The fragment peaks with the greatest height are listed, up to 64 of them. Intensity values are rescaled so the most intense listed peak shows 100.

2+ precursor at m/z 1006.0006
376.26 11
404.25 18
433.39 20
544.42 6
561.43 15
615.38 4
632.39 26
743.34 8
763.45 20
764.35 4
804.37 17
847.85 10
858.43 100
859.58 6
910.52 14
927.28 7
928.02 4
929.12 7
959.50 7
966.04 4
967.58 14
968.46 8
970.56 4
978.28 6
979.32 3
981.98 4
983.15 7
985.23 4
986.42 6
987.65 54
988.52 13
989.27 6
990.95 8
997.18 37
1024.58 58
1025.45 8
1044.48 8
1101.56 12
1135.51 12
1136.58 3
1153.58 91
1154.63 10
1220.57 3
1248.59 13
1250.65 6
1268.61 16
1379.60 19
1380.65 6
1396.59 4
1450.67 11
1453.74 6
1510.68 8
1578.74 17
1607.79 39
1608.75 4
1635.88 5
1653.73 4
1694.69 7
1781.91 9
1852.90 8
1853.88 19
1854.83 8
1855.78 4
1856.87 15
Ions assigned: 376.26 y1 or a2; 404.25 b2; 433.39 y2; 544.42 y3-NH3; 561.43 y3; 632.39 y4; 743.34 b6; 763.45 y5; 764.35 y5 M+1; 804.37 y14^2; 847.85 y15^2; 858.43 b7; 859.58 b7 M+1; 910.52 y6; 959.50 a8; 967.58 y7; 968.46 y7 M+1; 970.56 b8-NH3; 987.65 b8; 988.52 b8 M+1; 997.18 precursor-H2O^2; 1024.58 y8; 1025.45 y8 M+1; 1044.48 b9; 1101.56 b10; 1135.51 y9-H2O; 1153.58 y9; 1154.63 y9 M+1; 1220.57 a11; 1248.59 b11; 1250.65 y10-H2O; 1268.61 y10; 1379.60 b12; 1380.65 b12 M+1; 1396.59 y11; 1450.67 b13; 1453.74 y12; 1510.68 y13; 1578.74 b14; 1607.79 y14; 1608.75 y14 M+1; 1635.88 b15; 1694.69 y15
Candidates: {"[+229.1629]-SSPGGQDEGGFMAQGK[+229.1629]": "almost certain"}
Formula: C79[13C]8H137N21[15N]2O29S; Calculated monoisotopic mass: 2009.9882 Da; Error: -0.8 ppm; Share of listed intensity explained: 85%; Cleavages seen: 15 of 15; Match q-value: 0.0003; Precursor neutral mass: 2009.987 Da; Stretches of unproven order: none

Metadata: Taxonomy: Homo sapiens. Proteins were cut into peptides with trypsin. Instrument = Orbitrap Fusion Lumos; fragmentation = CID. The fragment scans are low resolution (about ±0.5 m/z).